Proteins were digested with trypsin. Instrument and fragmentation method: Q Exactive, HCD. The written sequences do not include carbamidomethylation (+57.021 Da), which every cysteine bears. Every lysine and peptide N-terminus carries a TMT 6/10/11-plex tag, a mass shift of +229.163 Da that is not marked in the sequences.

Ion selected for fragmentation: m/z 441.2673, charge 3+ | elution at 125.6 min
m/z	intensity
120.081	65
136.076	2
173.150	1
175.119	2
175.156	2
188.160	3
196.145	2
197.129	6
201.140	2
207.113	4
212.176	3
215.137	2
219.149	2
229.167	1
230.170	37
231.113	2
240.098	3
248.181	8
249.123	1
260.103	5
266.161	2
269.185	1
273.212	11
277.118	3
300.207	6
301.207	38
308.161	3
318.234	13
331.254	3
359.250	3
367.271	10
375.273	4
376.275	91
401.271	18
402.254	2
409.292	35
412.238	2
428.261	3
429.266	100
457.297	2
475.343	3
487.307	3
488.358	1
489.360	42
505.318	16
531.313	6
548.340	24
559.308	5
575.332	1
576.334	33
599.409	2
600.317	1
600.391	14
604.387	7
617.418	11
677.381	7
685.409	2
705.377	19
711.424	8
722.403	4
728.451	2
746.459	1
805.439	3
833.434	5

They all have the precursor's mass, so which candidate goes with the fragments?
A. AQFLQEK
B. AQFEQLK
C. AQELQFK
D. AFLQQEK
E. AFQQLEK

Answer: B
b and y ions matched: 6 for A, 9 for B, 3 for C, 3 for D and 5 for E.

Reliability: almost certain
Labelled peaks:
m/z 120.08: F immonium
m/z 230.17: whole tag
m/z 249.12: internal FE-CO
m/z 273.21: a1
m/z 277.12: internal FE
m/z 301.21: b1
m/z 359.25: y1-NH3
m/z 376.28: y1
m/z 401.27: a2
m/z 412.24: b2-NH3
m/z 429.27: b2
m/z 489.36: y2
m/z 548.34: a3
m/z 559.31: b3-NH3
m/z 576.33: b3
m/z 599.41: y3-H2O
m/z 600.39: y3-NH3
m/z 617.42: y3
m/z 677.38: a4
m/z 705.38: b4
m/z 728.45: y4-H2O
m/z 746.46: y4
m/z 805.44: a5
m/z 833.43: b5